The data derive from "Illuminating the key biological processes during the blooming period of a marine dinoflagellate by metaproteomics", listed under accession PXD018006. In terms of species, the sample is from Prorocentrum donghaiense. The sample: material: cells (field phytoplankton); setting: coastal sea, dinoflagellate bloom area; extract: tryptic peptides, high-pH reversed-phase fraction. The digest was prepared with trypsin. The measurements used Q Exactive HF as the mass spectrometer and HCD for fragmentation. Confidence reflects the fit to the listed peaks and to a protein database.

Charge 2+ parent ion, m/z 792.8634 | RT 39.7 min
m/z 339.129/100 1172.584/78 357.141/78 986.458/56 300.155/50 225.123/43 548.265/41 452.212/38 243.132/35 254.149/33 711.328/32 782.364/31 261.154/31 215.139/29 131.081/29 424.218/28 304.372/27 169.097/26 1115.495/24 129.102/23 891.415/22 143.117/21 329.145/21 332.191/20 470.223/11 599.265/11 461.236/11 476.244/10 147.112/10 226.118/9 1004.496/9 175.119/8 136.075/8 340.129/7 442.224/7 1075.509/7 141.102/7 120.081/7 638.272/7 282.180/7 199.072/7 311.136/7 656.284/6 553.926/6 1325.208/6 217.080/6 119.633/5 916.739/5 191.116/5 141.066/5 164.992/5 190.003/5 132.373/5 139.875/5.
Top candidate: (pyro)-QSGTLEGFAYSEANK
Match confidence: firm, 99%
Not ruled out: none close
Modifications: cyclisation to pyroglutamate on the N-terminus
Calculated monoisotopic mass: 1583.7104 Da
Precursor error: +1.2 ppm
Intensity explained: 65%
Backbone bonds with an ion: 12 of 14
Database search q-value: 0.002
Neutral mass: 1583.712 Da
Order taken from the database: Q1-S2, G3-T4
Ions assigned:
- imm F, 120.081
- y(1)-H2O+, 129.102
- imm Y, 136.075
- y(1)+, 147.112
- b(2)+, 199.072
- TL internal, 215.139
- SE internal, 217.080
- LE-H2O internal, 225.123
- LE internal, 243.132
- y(2)+, 261.154
- LEG internal, 300.155
- a(4)+, 329.145
- y(3)+, 332.191
- b(4)-H2O+, 339.129
- b(4)+, 357.141
- b(5)-H2O+, 452.212
- y(4)+, 461.236
- b(5)+, 470.223
- y(5)+, 548.265
- b(6)+, 599.265
- b(7)-H2O+, 638.272
- b(7)+, 656.284
- y(6)+, 711.328
- y(7)+, 782.364
- y(9)+, 986.458
- y(10)+, 1115.495